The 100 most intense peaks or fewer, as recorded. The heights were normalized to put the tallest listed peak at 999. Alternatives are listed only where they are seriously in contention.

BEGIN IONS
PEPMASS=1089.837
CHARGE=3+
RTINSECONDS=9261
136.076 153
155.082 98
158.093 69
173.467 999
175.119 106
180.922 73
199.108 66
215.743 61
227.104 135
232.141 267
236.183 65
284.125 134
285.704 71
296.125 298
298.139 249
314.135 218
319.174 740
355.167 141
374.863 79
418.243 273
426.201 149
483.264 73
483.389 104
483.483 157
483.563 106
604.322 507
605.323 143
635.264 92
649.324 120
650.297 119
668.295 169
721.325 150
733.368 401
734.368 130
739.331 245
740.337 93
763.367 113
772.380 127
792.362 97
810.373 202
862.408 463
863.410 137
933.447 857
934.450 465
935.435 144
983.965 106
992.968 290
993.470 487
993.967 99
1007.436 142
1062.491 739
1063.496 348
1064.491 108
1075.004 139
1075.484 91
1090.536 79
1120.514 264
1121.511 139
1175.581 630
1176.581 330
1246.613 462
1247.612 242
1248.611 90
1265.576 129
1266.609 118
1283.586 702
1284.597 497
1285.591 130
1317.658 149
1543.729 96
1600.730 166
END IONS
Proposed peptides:
1) K[Carboxymethyl]SDLFQDDLYPDTAGPEAALEAEEWVSGR	0.60
Precursor neutral mass: 3266.489 Da
Annotation: 136.076 immonium Y; 155.082 GP internal; 158.093 y1-NH3; 175.119 y1; 199.108 PE-CO internal; 227.104 PE internal; 232.141 y2; 284.125 GPE internal; 296.125 PDT-H2O internal; 298.139 PEA internal; 314.135 PDT internal; 319.174 y3; 418.243 y4; 604.322 y5; 605.323 y5 iso1; 649.324 b5; 733.368 y6; 734.368 y6 iso1; 739.331 b12-H2O 2+; 763.367 y14-H2O 2+; 772.380 y14 2+; 862.408 y7; 863.410 y7 iso1; 933.447 y8; 934.450 y8 iso1; 935.435 y18-H2O 2+; 983.965 y19-H2O 2+; 992.968 y19 2+; 993.470 y19 2+ iso1; 993.967 y19 2+ iso2; 1007.436 b8; 1062.491 y9; 1063.496 y9 iso1; 1064.491 y9 iso2; 1120.514 b9; 1121.511 b9 iso1; 1175.581 y10; 1176.581 y10 iso1; 1246.613 y11; 1247.612 y11 iso1; 1248.611 y11 iso2; 1265.576 b10-H2O; 1283.586 b10; 1284.597 b10 iso1; 1285.591 b10 iso2; 1317.658 y12; 1543.729 y14

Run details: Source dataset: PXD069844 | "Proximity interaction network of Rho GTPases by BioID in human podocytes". The biological source of the sample is Homo sapiens. The proteins were cleaved with trypsin. Data were collected on Orbitrap Fusion.